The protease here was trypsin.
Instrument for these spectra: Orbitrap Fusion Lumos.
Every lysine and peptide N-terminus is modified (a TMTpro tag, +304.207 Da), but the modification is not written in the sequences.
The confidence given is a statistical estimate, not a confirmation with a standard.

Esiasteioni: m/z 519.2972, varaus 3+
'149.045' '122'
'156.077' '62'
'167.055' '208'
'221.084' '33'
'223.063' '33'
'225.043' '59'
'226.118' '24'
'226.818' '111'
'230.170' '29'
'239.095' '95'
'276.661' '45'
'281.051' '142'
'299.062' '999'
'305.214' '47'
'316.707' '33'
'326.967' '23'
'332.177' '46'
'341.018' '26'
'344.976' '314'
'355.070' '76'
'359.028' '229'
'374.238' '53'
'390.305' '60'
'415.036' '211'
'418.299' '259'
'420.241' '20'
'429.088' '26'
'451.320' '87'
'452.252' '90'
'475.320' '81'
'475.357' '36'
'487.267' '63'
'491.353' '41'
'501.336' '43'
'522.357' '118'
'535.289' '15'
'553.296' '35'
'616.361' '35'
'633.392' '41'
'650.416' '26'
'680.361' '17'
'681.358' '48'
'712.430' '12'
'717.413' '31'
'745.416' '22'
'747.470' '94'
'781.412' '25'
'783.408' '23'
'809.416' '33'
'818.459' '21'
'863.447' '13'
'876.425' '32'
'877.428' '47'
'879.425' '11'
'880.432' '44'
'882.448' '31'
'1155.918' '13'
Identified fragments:
- 451.320: y1
- 522.357: y2
- 650.416: y3
- 747.470: y4
- 374.238: y4 2+
- 452.252: b1
- 553.296: b2
- 681.358: b3
- 809.416: b4
- 633.392: y3-NH3
- 535.289: b2-H2O
- 745.416: b4-CH4SO
- 305.214: cleaved tag
Rank 1: M[+15.9949]TQQPQAK 90%
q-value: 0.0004